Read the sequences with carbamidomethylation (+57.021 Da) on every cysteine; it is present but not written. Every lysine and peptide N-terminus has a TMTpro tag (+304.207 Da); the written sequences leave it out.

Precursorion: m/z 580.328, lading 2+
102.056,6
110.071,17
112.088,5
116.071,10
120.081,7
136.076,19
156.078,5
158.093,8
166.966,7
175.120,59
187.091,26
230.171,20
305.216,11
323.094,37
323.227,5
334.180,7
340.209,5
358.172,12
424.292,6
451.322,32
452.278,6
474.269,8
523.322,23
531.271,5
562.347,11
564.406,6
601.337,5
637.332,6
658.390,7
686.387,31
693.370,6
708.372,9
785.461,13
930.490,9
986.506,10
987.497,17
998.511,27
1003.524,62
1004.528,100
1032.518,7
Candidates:
1. FAYVAER (99%)
Elemental formula: C48[13C]7H83N11[15N]2O14 | Theoretical neutral mass: 1158.6358 Da | Matched intensity: 35% | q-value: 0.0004 | From protein: Cytoplasmic protein NCK2 (Nck2, O55033) | Protein's organism: Mus musculus | Precursor neutral mass: 1158.641 Da | Residues the ladder does not order: A5-E6
Peak assignments: 175.120 is y1; 686.387 is b3; 523.322 is b2; 136.076 is immonium Y; 785.461 is b4; 358.172 is y3-NH3; 305.216 is intact tag; 708.372 is y6; 158.093 is y1-NH3; 474.269 is y4; 120.081 is immonium F; 334.180 is int(AYV); 658.390 is a3; 637.332 is y5; 102.056 is immonium E; 424.292 is a1; 112.088 is immonium R-NH3

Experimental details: The sample is from Mus musculus. Protein cleavage by trypsin. The instrument in this experiment was Orbitrap Fusion Lumos.